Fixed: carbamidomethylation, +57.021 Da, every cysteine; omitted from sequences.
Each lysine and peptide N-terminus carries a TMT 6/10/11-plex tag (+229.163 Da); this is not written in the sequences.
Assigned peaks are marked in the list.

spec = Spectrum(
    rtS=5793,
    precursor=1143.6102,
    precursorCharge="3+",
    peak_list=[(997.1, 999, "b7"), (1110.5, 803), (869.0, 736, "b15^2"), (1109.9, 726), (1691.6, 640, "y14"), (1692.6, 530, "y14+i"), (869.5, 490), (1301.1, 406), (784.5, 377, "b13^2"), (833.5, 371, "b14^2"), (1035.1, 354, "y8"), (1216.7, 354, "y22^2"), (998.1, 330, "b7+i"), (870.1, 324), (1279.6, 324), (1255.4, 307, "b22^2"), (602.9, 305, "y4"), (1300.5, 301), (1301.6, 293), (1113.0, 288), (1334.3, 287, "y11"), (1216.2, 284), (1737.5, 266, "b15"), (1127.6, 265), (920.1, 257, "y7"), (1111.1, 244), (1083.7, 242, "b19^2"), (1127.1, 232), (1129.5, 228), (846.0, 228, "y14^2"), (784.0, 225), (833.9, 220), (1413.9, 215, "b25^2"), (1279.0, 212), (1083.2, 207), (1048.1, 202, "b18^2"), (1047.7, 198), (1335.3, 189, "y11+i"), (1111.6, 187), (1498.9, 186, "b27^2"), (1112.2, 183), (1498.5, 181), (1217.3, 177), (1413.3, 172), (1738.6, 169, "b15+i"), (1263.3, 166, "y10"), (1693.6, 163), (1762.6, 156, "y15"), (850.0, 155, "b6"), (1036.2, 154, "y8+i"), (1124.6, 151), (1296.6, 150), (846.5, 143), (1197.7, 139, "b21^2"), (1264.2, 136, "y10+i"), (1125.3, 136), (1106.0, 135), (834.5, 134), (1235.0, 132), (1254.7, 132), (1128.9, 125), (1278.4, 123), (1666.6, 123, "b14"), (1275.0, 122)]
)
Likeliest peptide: ESHPGLFPPTFGAVAPFLADLDTTDGLGK, fairly high
Molecular formula: C153[13C]8H244N34[15N]2O46; Precursor mass error: +0.5 ppm; Backbone bonds with an ion: 11 of 28; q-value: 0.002; From protein: Nidogen-1 (NID1, P14543); Protein positions: 91-119; Taxon: Homo sapiens

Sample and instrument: The sample under study is from Homo sapiens. Conditions of this sample: material: lens capsule; fraction: 29% acetonitrile elution step. Peptides were generated by digestion with trypsin. MS2 spectra: CID, acquired on Orbitrap Fusion. Fragment tolerance: 0.5 m/z.